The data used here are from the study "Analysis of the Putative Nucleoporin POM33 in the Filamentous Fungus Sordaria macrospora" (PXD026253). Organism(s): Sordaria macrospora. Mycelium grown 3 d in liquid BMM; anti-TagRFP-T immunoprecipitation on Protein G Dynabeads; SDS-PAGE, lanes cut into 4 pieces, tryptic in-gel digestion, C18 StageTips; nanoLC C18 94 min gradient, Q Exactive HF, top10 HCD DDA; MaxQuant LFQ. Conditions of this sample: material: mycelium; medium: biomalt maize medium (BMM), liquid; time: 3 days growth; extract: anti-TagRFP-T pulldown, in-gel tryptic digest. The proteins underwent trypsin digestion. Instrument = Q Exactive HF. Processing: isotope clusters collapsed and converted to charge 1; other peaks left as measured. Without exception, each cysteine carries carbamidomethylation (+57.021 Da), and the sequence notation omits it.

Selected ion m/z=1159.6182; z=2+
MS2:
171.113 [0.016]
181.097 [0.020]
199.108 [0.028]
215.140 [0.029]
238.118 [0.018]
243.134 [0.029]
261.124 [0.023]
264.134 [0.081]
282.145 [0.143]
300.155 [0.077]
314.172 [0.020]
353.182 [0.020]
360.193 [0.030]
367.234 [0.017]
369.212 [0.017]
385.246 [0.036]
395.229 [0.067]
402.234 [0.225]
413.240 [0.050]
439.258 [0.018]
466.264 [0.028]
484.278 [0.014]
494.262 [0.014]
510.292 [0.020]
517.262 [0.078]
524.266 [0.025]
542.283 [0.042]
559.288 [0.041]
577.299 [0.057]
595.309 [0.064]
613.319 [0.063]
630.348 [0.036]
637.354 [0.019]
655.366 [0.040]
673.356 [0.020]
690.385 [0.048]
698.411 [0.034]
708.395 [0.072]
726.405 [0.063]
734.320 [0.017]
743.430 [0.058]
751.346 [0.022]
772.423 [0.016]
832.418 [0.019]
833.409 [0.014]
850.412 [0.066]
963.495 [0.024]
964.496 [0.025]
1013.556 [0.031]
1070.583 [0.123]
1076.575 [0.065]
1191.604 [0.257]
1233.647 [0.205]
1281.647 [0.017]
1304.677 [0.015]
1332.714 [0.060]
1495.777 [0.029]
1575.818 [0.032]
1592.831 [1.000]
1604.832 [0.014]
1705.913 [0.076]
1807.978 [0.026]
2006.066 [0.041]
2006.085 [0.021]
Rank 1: ELAPTTLPYVYGGNVLIDPSAK
Estimated confidence: high, 99%
Alternatives: none in contention
Mods: none | Theoretical neutral mass: 2317.2206 Da | Share of listed intensity explained: 69% | Bond coverage: 13 of 21 | Measured neutral mass: 2317.222 Da | Residues whose order the peaks leave open: E1-L2, P4-T6, G13-V15, P19-K22
Fragment matches: 402.234 [y4], 517.262 [y5], 630.348 [y6], 743.430 [y7], 1013.556 [y10], 1070.583 [y11], 1233.647 [y12], 1332.714 [y13], 1495.777 [y14], 1592.831 [y15], 1705.913 [y16], 243.134 [b2], 314.172 [b3], 613.319 [b6], 726.405 [b7], 1575.818 [b15], 494.262 [b5-H2O], 595.309 [b6-H2O], 708.395 [b7-H2O], 215.140 [a2], 698.411 [a7], 171.113 [PT-CO internal], 181.097 [PT-H2O internal], 199.108 [PT internal], 261.124 [PY internal], 282.145 [PTT-H2O internal], 300.155 [PTT internal], 360.193 [PYV internal], 413.240 [PTTL internal], 439.258 [LIDP internal], 510.292 [PTTLP internal], 673.356 [PTTLPY internal]